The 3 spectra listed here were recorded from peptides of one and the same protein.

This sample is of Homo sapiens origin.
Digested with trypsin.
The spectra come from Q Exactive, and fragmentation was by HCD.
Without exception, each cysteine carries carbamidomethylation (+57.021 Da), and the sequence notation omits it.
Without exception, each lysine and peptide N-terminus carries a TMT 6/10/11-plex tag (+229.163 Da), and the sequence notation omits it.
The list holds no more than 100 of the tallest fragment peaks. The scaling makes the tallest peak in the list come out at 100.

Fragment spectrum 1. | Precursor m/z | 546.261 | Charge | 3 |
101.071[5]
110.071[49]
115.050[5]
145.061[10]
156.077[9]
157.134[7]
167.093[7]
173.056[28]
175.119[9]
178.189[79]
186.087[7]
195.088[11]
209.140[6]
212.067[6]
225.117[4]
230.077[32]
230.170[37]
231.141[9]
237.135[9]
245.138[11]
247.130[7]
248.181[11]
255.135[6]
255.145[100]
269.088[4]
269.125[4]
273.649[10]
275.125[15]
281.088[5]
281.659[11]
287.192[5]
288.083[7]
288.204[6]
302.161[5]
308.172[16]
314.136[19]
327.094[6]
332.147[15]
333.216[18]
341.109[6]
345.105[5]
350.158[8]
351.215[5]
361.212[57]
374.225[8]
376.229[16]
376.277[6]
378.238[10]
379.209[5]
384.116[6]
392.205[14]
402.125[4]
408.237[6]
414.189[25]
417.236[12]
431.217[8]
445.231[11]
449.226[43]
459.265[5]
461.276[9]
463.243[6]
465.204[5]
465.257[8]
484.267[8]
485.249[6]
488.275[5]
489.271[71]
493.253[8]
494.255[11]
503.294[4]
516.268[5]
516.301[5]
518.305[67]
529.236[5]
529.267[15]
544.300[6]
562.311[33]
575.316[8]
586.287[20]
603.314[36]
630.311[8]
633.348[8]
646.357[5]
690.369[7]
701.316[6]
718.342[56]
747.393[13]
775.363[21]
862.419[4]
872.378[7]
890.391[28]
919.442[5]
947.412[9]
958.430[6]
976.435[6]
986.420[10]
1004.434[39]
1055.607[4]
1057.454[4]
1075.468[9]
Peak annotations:
255.145: y2
489.271: b2
361.212: b1
718.342: b5
110.071: Imm-H
449.226: y4
1004.434: b9
230.170: tag ion
603.314: b4
562.311: y5
230.077: internal-GGD
890.391: b7
173.056: internal-GD
775.363: b6
586.287: b4-NH3
333.216: a1
308.172: internal-LGH
529.267: b3-NH3
332.147: internal-GHH
275.125: internal-HH
392.205: y3
747.393: y8
195.088: internal-GH
445.231: internal-LGHH
281.659: y5^2
145.061: internal-GD-CO
986.420: b9-H2O
461.276: a2
1075.468: b10
947.412: b8
237.135: y2-H2O
633.348: y6
431.217: y4-H2O
575.316: a4
872.378: b7-H2O
288.083: internal-DGD
167.093: internal-GH-CO
186.087: internal-QG
247.130: internal-HH-CO
690.369: y7
701.316: b5-NH3
976.435: a9
379.209: internal-ALGH
345.105: internal-GDGD
115.050: internal-GG
919.442: y10
101.071: Imm-Q
1057.454: b10-H2O
862.419: y9
225.117: y4^2
Interpretation: MQGGDGDGGALGHHV (0.99)

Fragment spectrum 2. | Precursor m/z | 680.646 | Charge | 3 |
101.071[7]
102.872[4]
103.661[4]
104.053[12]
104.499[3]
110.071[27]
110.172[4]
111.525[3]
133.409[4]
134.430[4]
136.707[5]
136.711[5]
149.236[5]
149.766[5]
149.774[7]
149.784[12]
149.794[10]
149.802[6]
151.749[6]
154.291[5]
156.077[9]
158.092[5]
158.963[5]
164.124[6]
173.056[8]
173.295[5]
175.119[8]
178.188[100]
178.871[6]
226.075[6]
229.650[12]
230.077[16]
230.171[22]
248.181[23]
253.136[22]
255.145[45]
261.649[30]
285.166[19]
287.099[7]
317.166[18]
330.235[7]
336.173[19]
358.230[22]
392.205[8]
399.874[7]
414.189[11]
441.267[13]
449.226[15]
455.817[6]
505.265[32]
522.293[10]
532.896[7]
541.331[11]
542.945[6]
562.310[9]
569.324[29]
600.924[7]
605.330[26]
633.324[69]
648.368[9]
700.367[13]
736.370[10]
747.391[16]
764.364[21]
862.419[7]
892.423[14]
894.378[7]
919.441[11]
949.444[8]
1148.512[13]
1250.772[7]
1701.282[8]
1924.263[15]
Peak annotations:
633.324: b3
255.145: y2
505.265: b2
569.324: b3-CH4SO
110.071: Imm-H
605.330: a3
230.171: tag ion
358.230: b1
764.364: b4
230.077: internal-GGD
747.391: y8
449.226: y4
892.423: b5
1148.512: y13
700.367: b4-CH4SO
441.267: b2-CH4SO
104.053: Imm-M
919.441: y10
736.370: a4
562.310: y5
949.444: b6
392.205: y3
330.235: a1
862.419: y9
287.099: internal-GGDG
101.071: Imm-Q
Interpretation: QM(+15.99)QMQGGDGDGGALGHHV (0.99)

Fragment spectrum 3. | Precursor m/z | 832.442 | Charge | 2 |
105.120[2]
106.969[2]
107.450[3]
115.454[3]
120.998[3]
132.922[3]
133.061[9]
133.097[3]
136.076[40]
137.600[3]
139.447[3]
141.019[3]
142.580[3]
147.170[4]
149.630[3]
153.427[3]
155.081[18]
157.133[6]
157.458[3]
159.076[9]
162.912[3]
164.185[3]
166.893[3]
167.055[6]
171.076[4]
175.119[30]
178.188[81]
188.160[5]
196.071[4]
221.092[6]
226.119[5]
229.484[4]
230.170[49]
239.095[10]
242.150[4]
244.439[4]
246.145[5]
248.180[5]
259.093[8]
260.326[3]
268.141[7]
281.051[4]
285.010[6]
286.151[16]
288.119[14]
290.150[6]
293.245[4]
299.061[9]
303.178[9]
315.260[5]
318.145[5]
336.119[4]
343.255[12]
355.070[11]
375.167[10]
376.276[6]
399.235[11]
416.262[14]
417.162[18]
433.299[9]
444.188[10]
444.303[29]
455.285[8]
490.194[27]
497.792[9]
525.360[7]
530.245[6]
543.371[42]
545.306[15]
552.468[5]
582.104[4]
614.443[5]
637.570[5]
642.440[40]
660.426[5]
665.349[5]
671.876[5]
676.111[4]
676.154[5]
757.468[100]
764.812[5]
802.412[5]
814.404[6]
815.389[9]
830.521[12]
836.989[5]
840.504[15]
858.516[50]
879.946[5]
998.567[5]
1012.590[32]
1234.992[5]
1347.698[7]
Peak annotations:
757.468: b5
858.516: b6
230.170: tag ion
543.371: b3
642.440: b4
136.076: Imm-Y
1012.590: b8
444.303: b2
490.194: internal-PGYGD
840.504: b6-H2O
343.255: b1
830.521: a6
375.167: internal-PGYG
133.061: y1
525.360: b3-H2O
1347.698: b11
315.260: a1
318.145: internal-PGY
614.443: a4
246.145: y2
336.119: internal-YGD
Interpretation: LTVVDTPGYGDAIN (0.99)

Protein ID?
Septin-2 (SEPTIN2, Q15019).

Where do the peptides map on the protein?
LTVVDTPGYGDAIN (97-110), QMQMQGGDGDGGALGHHV (344-361), MQGGDGDGGALGHHV (347-361).

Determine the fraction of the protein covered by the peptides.
Of the 361 residues in the protein, the peptides cover 32, or 9%.